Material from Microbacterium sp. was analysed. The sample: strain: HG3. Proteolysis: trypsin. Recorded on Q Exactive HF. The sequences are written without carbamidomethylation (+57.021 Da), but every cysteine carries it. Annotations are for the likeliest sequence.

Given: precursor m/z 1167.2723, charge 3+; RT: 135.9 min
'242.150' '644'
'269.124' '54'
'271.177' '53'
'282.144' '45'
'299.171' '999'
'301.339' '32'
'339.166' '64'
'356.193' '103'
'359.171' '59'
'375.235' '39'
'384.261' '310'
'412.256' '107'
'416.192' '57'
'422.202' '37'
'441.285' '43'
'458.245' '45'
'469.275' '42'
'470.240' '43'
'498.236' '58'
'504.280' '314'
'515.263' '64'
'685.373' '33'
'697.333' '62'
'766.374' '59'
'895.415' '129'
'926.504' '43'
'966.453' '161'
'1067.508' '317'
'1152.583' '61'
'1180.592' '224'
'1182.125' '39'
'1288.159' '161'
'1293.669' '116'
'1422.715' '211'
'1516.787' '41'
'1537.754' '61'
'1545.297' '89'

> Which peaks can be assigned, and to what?
375.235: y_3
504.280: y_4
766.374: y_6
895.415: y_7
966.453: y_8
1067.508: y_9
1180.592: y_10
1293.669: y_11
1422.715: y_12
1537.754: y_13
242.150: b_2
299.171: b_3
412.256: b_4
469.275: b_5
926.504: b_9
282.144: b_3-17
271.177: a_3
384.261: a_4
441.285: a_5
269.124: internal GPN
356.193: internal QGIG
359.171: internal PNF
416.192: internal GPNF

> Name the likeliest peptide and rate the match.
IQGIGPNFVPDVLDREVLDEILTAEFDESIR, 0.99